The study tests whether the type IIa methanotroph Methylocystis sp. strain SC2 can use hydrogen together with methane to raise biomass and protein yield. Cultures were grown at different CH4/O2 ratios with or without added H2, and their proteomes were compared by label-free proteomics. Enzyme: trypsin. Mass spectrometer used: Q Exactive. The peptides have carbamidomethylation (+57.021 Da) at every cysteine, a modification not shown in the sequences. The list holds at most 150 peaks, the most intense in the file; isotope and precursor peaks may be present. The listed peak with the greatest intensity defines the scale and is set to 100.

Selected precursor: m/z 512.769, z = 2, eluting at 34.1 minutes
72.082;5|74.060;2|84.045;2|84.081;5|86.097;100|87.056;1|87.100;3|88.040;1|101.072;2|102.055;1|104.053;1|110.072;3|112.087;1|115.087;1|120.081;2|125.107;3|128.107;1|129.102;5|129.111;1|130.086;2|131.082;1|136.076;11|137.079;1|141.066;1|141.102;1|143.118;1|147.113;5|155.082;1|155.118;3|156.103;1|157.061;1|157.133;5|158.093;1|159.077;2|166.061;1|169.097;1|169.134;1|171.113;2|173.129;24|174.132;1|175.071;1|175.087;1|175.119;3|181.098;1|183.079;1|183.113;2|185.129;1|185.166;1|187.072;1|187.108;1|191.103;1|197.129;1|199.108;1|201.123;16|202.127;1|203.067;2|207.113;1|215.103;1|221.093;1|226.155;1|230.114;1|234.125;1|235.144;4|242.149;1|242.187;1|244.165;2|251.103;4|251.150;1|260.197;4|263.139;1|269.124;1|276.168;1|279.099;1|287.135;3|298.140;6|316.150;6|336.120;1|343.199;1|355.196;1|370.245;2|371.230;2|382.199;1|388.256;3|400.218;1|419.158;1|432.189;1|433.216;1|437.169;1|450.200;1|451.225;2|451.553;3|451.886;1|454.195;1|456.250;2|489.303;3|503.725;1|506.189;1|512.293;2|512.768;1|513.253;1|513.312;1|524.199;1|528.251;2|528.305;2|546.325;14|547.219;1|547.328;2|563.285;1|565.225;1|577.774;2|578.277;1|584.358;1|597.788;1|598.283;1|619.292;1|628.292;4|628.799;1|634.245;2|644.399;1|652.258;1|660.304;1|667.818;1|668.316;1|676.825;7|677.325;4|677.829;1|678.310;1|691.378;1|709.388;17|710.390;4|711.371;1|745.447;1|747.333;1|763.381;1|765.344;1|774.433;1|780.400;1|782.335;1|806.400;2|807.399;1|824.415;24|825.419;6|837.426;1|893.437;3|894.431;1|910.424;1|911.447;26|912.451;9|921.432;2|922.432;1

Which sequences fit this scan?
LSDYGTQLK (almost certain)

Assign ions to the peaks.
74.060 T immonium; 84.045 Q-NH3 immonium; 84.081 K-NH3 immonium; 86.097 L/I immonium; 87.100 L/I immonium isotope; 88.040 D immonium; 101.072 Q immonium; 129.102 y1-H2O; 130.086 y1-NH3; 131.082 int(GT-CO); 136.076 Y immonium; 137.079 Y immonium isotope; 141.066 int(GT-H2O); 147.113 y1; 159.077 int(GT); 173.129 a2; 174.132 a2 isotope; 175.071 int(SD-CO); 183.113 b2-H2O; 201.123 b2; 202.127 b2 isotope; 203.067 int(SD); 221.093 int(YG); 230.114 int(TQ); 242.149 int(QL); 242.187 y2-H2O; 251.103 int(DY-CO); 260.197 y2; 269.124 int(GTQ-H2O); 279.099 int(DY); 287.135 int(GTQ); 298.140 b3-H2O; 316.150 b3; 336.120 int(DYG); 343.199 int(TQL); 355.196 y6^2+; 370.245 y3-H2O; 371.230 y3-NH3; 388.256 y3; 400.218 int(GTQL); 437.169 int(DYGT); 450.200 int(YGTQ); 489.303 y4; 512.768 prec^2+; 546.325 y5; 547.328 y5 isotope; 691.378 y6-H2O; 709.388 y6; 710.390 y6 isotope; 747.333 b7-H2O; 765.344 b7; 806.400 y7-H2O; 807.399 y7-H2O isotope; 824.415 y7; 825.419 y7 isotope; 893.437 y8-H2O; 911.447 y8; 912.451 y8 isotope

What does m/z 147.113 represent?
For m/z 147.113, the assignment is y1: the last residue (K), charge 1+.